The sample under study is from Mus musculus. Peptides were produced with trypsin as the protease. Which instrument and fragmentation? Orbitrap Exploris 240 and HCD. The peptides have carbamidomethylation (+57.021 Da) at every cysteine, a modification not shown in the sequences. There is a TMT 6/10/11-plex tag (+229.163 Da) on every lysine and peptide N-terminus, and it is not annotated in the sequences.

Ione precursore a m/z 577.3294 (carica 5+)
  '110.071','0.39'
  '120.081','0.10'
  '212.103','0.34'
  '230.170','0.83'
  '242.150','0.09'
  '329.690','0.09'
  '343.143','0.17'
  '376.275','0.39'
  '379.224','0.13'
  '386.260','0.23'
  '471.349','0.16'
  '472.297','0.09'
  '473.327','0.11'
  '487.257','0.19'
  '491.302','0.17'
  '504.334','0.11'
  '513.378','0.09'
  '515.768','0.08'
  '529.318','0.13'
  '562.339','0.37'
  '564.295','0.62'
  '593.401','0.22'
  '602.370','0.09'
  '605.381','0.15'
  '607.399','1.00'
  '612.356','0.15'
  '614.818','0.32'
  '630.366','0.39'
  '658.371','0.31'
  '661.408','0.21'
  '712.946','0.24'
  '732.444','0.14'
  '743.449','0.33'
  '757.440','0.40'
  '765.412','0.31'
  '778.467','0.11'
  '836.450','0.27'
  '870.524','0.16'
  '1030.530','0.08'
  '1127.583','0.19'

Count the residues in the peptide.
20 residues.

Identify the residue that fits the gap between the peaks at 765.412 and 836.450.
Gap: 71.038 | Match: alanine (A) | Residue mass: 71.037

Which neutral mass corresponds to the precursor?
It is 2881.611 Da, since (m/z − 1.00728) × 5 gives that value.

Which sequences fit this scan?
LEGTLLKPNMVTPGHACTQK [99%]

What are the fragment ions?
110.07 = imm H, 212.10 = PN internal, 230.17 = tag ion, 343.14 = PNM internal, 376.28 = y1, 471.35 = LK internal, 472.30 = b2, 487.26 = y6++, 504.33 = y2, 515.77 = y7++, 529.32 = b3, 564.30 = y8++, 602.37 = a4, 605.38 = y3, 607.40 = b7++, 612.36 = b4-H2O, 614.82 = y9++, 630.37 = b4, 712.95 = b9++, 743.45 = b5, 765.41 = y4, 778.47 = b10++, 836.45 = y5, 1030.53 = y7, 1127.58 = y8

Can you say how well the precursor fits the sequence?
The theoretical m/z is 577.3298, which gives an error of -0.7 ppm.

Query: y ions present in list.
y1, y2, y3, y4, y5, y6, y7, y8 and y9.